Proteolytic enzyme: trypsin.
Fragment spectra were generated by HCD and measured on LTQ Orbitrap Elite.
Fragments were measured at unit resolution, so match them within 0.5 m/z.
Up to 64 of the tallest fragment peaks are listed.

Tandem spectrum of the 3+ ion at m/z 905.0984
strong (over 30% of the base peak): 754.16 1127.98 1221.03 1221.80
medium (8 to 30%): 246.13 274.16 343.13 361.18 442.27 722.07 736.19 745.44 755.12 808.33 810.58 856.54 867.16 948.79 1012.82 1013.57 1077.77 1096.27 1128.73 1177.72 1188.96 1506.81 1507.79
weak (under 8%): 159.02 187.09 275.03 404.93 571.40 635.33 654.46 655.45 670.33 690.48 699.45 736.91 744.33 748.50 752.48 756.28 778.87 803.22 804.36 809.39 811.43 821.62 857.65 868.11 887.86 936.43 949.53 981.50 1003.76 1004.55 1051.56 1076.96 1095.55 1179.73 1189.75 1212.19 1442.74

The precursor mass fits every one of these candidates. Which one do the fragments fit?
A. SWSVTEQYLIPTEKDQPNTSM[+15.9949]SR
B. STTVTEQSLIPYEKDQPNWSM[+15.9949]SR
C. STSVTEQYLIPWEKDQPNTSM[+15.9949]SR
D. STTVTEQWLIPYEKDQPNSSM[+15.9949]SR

Candidate A. A count of matched b and y ions gives 19 for A, 2 for B, 6 for C and 1 for D.

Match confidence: confident
Matched peaks: 159.02 [imm. W], 246.13 [a2], 274.16 [b2], 343.13 [b3-H2O], 361.18 [b3], 404.93 [y7++], 442.27 [b4-H2O], 690.48 [b6], 754.16 [y13++], 808.33 [y7], 809.39 [y7 iso1], 810.58 [y14++], 867.16 [y15++], 936.43 [y8], 948.79 [y16++], 981.50 [b8], 1012.82 [y17++], 1051.56 [y9], 1076.96 [y18++], 1127.98 [y19++], 1221.03 [y21++], 1506.81 [y13], 1507.79 [y13 iso1]